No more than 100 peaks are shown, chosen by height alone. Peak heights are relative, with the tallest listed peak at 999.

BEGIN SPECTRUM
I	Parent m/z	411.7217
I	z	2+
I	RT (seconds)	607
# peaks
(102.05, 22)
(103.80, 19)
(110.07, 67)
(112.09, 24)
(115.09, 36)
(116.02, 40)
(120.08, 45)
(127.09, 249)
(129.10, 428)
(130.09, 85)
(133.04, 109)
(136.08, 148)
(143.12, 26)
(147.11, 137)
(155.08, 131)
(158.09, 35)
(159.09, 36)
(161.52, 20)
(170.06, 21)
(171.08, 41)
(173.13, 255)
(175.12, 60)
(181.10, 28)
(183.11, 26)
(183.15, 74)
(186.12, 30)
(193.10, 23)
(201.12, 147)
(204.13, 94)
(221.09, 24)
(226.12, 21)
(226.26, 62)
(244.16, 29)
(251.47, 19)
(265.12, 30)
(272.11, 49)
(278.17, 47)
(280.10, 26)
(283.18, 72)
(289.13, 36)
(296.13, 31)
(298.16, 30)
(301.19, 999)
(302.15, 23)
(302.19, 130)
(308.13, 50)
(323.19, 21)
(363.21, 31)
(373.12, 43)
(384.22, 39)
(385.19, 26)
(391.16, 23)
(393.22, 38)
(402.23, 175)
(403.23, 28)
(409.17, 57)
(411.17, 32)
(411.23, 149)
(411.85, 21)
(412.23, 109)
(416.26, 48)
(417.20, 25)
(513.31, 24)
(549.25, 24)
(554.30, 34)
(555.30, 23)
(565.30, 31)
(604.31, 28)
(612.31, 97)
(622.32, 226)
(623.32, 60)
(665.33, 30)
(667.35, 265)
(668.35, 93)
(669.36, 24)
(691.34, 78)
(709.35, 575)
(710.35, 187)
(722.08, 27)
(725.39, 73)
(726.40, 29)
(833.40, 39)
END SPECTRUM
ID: ISGYTPGK (0.99)
Calculated mass: 821.4283 Da; Precursor error: +0.6 ppm; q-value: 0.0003; Order taken from the database: none
Fragment annotation:
127.09	int. PG-CO
129.10	y1-H2O+
130.09	y1-NH3+
136.08	immonium Y
147.11	y1+
155.08	int. PG
173.13	a2+
183.11	b2-H2O+
186.12	y2-H2O+
193.10	int. GY-CO
201.12	b2+
204.13	y2+
221.09	int. GY
265.12	int. YT
283.18	y3-H2O+
301.19	y3+
302.19	y3+ M+1
308.13	int. SGY
384.22	y4-H2O+
402.23	y4+
403.23	y4+ M+1
409.17	int. SGYT
565.30	y5+
604.31	y6-H2O+
622.32	y6+
623.32	y6+ M+1
691.34	y7-H2O+
709.35	y7+
710.35	y7+ M+1

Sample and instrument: Digest: trypsin. The mass spectrometer used for acquisition was Orbitrap Exploris 480.